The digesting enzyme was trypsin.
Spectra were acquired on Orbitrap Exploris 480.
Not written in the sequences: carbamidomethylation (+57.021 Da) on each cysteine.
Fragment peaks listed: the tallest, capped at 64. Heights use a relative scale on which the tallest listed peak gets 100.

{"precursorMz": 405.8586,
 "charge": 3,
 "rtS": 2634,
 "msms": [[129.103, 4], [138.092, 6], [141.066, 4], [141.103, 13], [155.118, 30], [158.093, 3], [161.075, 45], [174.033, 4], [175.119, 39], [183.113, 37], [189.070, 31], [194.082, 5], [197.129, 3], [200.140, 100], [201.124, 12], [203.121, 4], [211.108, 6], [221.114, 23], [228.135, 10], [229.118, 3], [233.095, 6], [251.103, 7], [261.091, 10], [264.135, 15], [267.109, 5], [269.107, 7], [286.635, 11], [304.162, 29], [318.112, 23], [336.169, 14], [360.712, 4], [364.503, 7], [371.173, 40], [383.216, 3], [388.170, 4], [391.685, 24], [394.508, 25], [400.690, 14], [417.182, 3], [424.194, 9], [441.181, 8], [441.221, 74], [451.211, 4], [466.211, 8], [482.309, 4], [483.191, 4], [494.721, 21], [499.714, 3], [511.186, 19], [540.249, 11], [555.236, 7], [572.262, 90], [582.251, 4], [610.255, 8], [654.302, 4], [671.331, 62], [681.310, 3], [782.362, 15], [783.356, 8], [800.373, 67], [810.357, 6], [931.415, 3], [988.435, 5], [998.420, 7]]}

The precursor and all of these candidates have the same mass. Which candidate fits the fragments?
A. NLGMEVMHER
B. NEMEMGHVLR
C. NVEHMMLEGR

Candidate A. Matched b and y ions per candidate: 15 for A, 1 for B and 1 for C.

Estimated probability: 0.99
What each peak is:
a2	200.140
y4	572.262
y3	441.221
y6	800.373
y5	671.331
int(GM-CO)	161.075
y1	175.119
int(GM)	189.070
y2	304.162
y6-H2O²⁺	391.685
y3²⁺	221.114
int(GME)	318.112
y8²⁺	494.721
y6-H2O	782.362
y6²⁺	400.690
y5²⁺	336.169
int(EV-CO)	201.124
y4²⁺	286.635
b2	228.135
int(ME)	261.091
y3-NH3	424.194
y7²⁺	466.211
y4-NH3	555.236
int(MH)	269.107
b2-NH3	211.108
int(ME-CO)	233.095
int(HE)	267.109
y8	988.435
y5-NH3	654.302
y7	931.415
int(GMEV)	417.182
int(EV)	229.118
y1-NH3	158.093